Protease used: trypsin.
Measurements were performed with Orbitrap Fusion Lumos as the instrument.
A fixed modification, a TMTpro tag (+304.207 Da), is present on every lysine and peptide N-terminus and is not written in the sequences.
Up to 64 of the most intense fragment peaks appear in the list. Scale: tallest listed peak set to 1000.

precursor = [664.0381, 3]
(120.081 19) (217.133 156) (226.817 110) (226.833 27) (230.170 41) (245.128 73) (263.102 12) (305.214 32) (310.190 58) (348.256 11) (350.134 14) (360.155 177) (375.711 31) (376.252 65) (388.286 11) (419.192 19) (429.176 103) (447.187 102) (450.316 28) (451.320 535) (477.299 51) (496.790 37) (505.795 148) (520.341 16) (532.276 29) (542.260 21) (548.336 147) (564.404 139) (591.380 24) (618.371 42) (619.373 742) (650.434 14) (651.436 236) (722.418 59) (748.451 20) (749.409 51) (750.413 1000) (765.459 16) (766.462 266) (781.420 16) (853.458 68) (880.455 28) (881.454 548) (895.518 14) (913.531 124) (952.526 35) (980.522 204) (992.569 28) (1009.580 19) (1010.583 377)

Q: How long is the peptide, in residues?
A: The peptide is 13 residues long.

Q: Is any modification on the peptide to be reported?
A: The answer is no.

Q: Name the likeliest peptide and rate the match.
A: ATAAMMVPFDSIK (99%)

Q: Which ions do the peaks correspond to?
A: 120.081 = imm F, 217.133 = int PF-CO, 245.128 = int PF, 263.102 = int FD, 305.214 = tag ion, 348.256 = a1, 350.134 = int FDS, 360.155 = int PFD, 376.252 = b1, 447.187 = int PFDS, 451.320 = y1, 477.299 = b2, 496.790 = y6-H2O++, 505.795 = y6++, 520.341 = a3, 548.336 = b3, 564.404 = y2, 591.380 = a4, 619.373 = b4, 651.436 = y3, 722.418 = a5, 748.451 = y4-H2O, 750.413 = b5, 766.462 = y4, 853.458 = a6, 881.454 = b6, 895.518 = y5-H2O, 913.531 = y5, 952.526 = a7, 980.522 = b7, 992.569 = y6-H2O, 1010.583 = y6